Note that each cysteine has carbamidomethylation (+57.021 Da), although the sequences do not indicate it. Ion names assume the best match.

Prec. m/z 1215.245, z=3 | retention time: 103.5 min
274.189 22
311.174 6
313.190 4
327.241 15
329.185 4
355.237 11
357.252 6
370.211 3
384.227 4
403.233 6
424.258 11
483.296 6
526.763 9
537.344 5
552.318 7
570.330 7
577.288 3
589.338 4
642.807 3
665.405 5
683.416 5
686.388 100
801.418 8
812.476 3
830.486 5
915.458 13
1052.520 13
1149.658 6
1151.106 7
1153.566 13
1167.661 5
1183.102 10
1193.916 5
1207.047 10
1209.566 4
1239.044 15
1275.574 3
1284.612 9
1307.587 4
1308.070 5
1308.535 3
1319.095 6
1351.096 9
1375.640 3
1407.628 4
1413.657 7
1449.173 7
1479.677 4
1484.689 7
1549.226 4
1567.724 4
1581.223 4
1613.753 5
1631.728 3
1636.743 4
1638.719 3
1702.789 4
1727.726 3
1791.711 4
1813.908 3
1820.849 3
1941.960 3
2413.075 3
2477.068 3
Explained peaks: 686.388 [y6]; 274.189 [y2]; 1239.044 [y22++]; 327.241 [a4]; 915.458 [y8]; 1052.520 [y9]; 1153.566 [y10]; 355.237 [b4]; 1207.047 [y22-CH4SO++]; 1284.612 [y11]; 526.763 [y9++]; 1351.096 [y24++]; 801.418 [y7]; 1484.689 [y13]; 570.330 [b6]; 1413.657 [y12]; 552.318 [b6-H2O]; 311.174 [internal-IQS-H2O]; 403.233 [y3]; 1319.095 [y24-CH4SO++]; 1149.658 [b11-H2O]; 483.296 [b5]; 1193.916 [parent-CH4SO+++]; 830.486 [b8]; 665.405 [b7-H2O]; 1167.661 [b11]; 683.416 [b7]; 313.190 [internal-AIQ]; 384.227 [internal-AAIQ]; 329.185 [internal-IQS]; 1581.223 [y28++]; 1479.677 [b27++]; 1407.628 [y25++]; 1567.724 [y14-CH4SO]; 1636.743 [y29-NH3++]; 1209.566 [parent-NH3+++]; 1549.226 [y28-CH4SO++]; 589.338 [y5]; 2413.075 [y22-CH4SO]; 577.288 [y10++]; 642.807 [y11++]; 2477.068 [y22]; 1941.960 [b18]; 1813.908 [b17]; 812.476 [b8-H2O]; 1375.640 [y25-CH4SO++]; 1631.728 [y14]
Sequences that fit: {"VAAIQSIFISHPTGEMMQAM(+15.99)AEMTHNDPSVEVR": 0.98}
PTMs: oxidation on M20
Formula: C154H247N43O51S4
Explained intensity: 82%
Cleavages seen: 21 of 32
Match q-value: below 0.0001
Measured neutral mass: 3642.713 Da
Residues the ladder does not order: V1-I4, S10-H11, P12-M17, S29-V30, V32-R33

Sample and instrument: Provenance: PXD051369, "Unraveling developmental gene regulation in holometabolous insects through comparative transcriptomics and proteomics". Material from Bombyx mori was analysed. Experimental condition: material: whole animal; time: egg, freshly laid (white); stage: egg. The protease used was trypsin. Spectra from Orbitrap Exploris 480, fragmentation method HCD.